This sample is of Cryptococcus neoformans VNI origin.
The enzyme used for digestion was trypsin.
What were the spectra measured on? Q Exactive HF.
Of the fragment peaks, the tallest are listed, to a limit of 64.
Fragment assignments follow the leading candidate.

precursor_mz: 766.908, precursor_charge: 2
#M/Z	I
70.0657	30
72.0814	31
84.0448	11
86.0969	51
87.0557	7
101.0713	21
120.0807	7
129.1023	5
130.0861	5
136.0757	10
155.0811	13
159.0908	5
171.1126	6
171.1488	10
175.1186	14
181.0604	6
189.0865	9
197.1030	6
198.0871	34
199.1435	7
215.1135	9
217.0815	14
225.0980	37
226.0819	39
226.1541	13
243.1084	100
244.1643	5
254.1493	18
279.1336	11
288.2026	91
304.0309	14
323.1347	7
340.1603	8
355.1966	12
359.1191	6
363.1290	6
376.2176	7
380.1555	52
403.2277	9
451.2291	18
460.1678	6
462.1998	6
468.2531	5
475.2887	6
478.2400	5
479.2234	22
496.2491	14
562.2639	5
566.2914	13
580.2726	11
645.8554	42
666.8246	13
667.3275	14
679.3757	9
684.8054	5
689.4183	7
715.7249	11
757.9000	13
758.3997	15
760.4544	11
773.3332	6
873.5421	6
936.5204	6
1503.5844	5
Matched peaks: 243.1084 = b2, 288.2026 = y2, 380.1555 = b4-NH3, 86.0969 = Imm-L/I, 645.8554 = y12++, 226.0819 = b2-NH3, 225.0980 = b2-H2O, 72.0814 = Imm-V, 70.0657 = Imm-P, 479.2234 = b5-NH3, 101.0713 = a1, 254.1493 = PGV internal, 758.3997 = precursor-H2O++ isotope, 496.2491 = b5, 175.1186 = y1, 757.9000 = precursor-H2O++, 566.2914 = y4, 155.0811 = PG internal, 355.1966 = PGVT internal, 580.2726 = b6-NH3, 84.0448 = Imm-Q-NH3, 136.0757 = Imm-Y, 215.1135 = a2, 679.3757 = y5, 403.2277 = y3, 340.1603 = b3, 87.0557 = Imm-N, 323.1347 = b3-NH3, 936.5204 = y8, 171.1126 = GL internal, 478.2400 = b5-H2O, 468.2531 = a5
Top candidate: QNPGVTGLSLYDIR
Chance of being right: 99%
Mods: none; Calculated monoisotopic mass: 1531.7995 Da; Bonds covered: 9 of 13; Protein: Malate dehydrogenase (CNAG_03225, J9VXN5); Position in protein: 46-59; Species: Cryptococcus neoformans; Observed mass: 1531.801 Da